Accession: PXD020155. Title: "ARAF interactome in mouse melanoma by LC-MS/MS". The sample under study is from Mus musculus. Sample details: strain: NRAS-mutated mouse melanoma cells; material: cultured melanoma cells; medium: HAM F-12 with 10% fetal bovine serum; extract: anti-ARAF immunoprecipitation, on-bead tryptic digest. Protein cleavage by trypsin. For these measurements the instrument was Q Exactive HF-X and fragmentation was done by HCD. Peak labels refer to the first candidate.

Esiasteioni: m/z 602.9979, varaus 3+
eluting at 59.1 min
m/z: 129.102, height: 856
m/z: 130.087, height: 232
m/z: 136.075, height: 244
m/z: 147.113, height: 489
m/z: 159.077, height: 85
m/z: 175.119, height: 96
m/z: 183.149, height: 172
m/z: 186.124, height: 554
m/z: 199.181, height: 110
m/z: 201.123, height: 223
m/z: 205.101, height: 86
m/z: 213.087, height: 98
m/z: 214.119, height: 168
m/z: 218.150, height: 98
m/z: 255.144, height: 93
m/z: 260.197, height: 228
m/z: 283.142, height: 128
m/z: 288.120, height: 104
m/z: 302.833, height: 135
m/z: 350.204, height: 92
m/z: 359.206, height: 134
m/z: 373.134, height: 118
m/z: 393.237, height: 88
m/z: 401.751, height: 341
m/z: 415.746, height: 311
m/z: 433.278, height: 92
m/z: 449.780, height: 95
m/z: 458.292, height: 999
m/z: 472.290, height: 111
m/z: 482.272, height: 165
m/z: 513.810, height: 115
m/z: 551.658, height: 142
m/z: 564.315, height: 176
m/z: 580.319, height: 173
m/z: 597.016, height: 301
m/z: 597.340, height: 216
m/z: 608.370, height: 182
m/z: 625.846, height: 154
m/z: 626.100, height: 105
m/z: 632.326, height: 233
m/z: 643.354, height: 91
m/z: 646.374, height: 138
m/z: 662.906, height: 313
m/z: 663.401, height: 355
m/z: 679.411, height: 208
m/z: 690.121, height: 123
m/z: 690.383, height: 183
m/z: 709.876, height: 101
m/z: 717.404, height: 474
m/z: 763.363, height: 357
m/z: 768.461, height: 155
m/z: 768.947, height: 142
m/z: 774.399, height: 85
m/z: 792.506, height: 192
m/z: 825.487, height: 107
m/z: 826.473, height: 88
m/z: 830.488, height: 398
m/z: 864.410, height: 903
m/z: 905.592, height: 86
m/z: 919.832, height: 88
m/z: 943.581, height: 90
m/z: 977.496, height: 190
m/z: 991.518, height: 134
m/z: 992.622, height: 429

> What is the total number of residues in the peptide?
Residues: 15.

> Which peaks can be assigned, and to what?
y1 +K = 147.113 | y2 +L = 260.197 | y5 +NEE = 632.326 | y6 +M = 763.363 | y7 +T = 864.410 | y8 +L = 977.496 | b6 = 717.404 | b6++ = 359.206 | b7 +L = 830.488 | b7++ = 415.746 | b8 +L = 943.581 | b8++ = 472.290 | b12++ = 709.876 | b13++ +E = 774.399 | y1-H2O = 129.102 | y1-NH3 = 130.087 | b6-H2O++ = 350.204 | b9-H2O++ = 513.810 | internal NEE = 373.134

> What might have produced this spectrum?
FARVKDLLTMNEELK (high)